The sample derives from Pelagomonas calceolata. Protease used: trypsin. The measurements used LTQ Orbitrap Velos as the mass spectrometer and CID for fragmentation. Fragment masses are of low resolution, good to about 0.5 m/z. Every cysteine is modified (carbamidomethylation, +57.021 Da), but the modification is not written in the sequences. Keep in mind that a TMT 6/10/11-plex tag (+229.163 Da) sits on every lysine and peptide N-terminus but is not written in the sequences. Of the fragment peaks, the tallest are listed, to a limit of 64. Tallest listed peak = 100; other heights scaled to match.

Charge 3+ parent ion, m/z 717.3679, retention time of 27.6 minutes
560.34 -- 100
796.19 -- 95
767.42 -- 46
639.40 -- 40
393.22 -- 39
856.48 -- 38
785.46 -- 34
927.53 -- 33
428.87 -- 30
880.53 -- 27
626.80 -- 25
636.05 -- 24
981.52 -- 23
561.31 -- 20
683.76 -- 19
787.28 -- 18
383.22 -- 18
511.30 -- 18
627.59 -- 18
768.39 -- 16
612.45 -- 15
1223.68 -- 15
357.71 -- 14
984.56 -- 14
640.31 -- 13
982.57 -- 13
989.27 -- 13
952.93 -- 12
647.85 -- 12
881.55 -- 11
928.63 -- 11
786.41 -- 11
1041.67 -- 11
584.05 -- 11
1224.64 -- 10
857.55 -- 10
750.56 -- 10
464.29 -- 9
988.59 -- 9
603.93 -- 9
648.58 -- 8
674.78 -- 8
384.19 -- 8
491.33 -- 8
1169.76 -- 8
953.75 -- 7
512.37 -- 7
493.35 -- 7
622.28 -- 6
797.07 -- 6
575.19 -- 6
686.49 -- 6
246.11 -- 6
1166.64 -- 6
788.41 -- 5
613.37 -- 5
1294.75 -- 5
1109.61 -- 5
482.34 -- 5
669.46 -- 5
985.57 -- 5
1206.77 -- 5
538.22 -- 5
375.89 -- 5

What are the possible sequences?
SQDPGAAAGGQTLQQQHAR - confident

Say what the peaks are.
y2 246.11
b5 2+ 357.71
y3 383.22
b6 2+ 393.22
b7 2+ 428.87
b8 2+ 464.29
y8 2+ 491.33
y4 511.30
b3 560.34
b3 M+1 561.31
y10 2+ 584.05
y11 2+ 612.45
y5-NH3 622.28
b12 2+ 636.05
y5 639.40
y12 2+ 647.85
a5 686.49
y6 767.42
b6 785.46
b6 M+1 786.41
y16 2+ 796.19
b7 856.48
b7 M+1 857.55
y7 880.53
y7 M+1 881.55
b8 927.53
b8 M+1 928.63
b17 2+ 952.93
y8 981.52
y8 M+1 982.57
b9 984.56
b9 M+1 985.57
b18 2+ 988.59
b10 1041.67
y9 1109.61
y10 1166.64
b11 1169.76
y11 1223.68
y11 M+1 1224.64
y12 1294.75

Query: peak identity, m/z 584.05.
The peak at m/z 584.05 belongs to y10 2+, i.e. the last 10 residues (GQTLQQQHAR), charge 2+.

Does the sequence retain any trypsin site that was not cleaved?
No missed sites.

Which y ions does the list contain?
y2, y3, y4, y5, y6, y7, y8, y9, y10, y11, y12 and y16.